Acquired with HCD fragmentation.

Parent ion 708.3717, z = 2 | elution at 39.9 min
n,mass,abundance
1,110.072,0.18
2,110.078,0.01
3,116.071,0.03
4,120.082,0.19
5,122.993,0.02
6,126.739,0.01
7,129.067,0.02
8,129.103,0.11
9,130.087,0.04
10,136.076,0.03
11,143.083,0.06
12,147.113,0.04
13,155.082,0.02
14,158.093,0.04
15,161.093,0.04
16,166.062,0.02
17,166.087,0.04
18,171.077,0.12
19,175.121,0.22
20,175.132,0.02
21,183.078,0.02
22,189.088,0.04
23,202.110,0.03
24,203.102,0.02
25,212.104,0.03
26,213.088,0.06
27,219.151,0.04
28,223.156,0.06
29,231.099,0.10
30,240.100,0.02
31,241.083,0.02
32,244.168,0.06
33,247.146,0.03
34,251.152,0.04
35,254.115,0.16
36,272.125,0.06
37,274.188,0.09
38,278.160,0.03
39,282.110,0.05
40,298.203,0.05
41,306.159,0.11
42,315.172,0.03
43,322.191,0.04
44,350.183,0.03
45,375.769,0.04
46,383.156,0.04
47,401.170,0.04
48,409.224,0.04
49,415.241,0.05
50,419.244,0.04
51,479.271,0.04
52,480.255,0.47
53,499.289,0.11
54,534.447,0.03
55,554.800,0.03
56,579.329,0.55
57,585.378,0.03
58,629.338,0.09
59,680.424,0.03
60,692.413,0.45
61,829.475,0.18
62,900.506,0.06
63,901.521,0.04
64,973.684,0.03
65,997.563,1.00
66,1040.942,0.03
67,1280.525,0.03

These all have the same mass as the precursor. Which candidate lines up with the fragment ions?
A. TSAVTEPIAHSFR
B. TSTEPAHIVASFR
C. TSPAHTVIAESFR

Answer: B (TSTEPAHIVASFR).

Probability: 99%
Marked peaks: imm(H) (110.07); imm(F) (120.08); y1-NH3 (158.09); a2 (161.09); b2-H2O (171.08); y1 (175.12); b2 (189.09); int. TE-CO (203.10); int. TE-H2O (213.09); int. HI-CO (223.16); int. TE (231.10); int. HI (251.15); b3-H2O (272.13); int. PAH (306.16); y2 (322.19); b4-H2O (401.17); y3 (409.22); y7²⁺ (415.24); int. PAHI (419.24); y4 (480.26); y9²⁺ (499.29); y10-H2O²⁺ (554.80); y5 (579.33); y6 (692.41); y7 (829.48); y8 (900.51); y9 (997.56)